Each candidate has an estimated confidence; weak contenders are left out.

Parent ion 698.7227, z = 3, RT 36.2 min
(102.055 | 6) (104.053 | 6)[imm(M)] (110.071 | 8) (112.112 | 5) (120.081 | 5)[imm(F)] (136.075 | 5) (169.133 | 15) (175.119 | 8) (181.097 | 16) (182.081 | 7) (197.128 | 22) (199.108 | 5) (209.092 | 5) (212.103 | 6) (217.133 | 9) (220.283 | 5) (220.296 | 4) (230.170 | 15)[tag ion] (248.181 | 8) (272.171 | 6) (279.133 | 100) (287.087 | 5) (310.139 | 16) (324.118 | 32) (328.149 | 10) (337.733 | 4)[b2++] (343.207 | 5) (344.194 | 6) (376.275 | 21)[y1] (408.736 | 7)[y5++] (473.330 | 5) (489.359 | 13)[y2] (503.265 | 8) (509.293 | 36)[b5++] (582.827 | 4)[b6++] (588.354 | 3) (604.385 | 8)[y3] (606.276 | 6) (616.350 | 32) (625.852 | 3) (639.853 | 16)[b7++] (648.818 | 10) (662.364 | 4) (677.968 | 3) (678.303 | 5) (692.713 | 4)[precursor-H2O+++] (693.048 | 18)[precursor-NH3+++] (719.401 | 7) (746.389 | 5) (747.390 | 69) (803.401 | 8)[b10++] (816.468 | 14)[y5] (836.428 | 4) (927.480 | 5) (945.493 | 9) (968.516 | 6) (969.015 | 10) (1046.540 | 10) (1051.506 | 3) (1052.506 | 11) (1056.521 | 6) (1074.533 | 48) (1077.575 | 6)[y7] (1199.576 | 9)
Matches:
- (tmt)-SK(tmt)PMDFNPDDIK(tmt): confident
Modified residues: a TMT 6/10/11-plex tag on the N-terminus, a TMT 6/10/11-plex tag on K2 and a TMT 6/10/11-plex tag on K12 | Precursor mass error: +1.3 ppm | Intensity explained: 24% | Bonds covered: 7 of 11 | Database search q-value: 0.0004 | Protein match: Periplasmic [NiFe] hydrogenase large subunit (DQK91_07035, A0A6P1ZIP9) | Residues: 312-323 | Neutral mass: 2093.146 Da | Peptide ends: one end was not made by the enzyme

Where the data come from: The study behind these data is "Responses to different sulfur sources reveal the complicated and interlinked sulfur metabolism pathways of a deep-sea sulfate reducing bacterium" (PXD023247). The sample originates from Oceanidesulfovibrio marinus. A sulfate-reducing bacterium isolated from deep-sea cold seep sediment was grown in sulfate-reducing medium with different added sulfur sources (sulfate, thiosulfate, sulfite, sulfide) or incubated in situ at a cold seep versus the laboratory, and its proteome was compared by TMT-labelled quantitative proteomics. The runs are high-pH reverse-phase fractions of a pooled TMT-labelled peptide mixture. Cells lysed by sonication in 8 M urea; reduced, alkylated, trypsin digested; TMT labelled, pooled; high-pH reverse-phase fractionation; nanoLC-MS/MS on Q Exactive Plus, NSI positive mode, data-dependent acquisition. Digested with trypsin. These are HCD spectra acquired on Q Exactive Plus.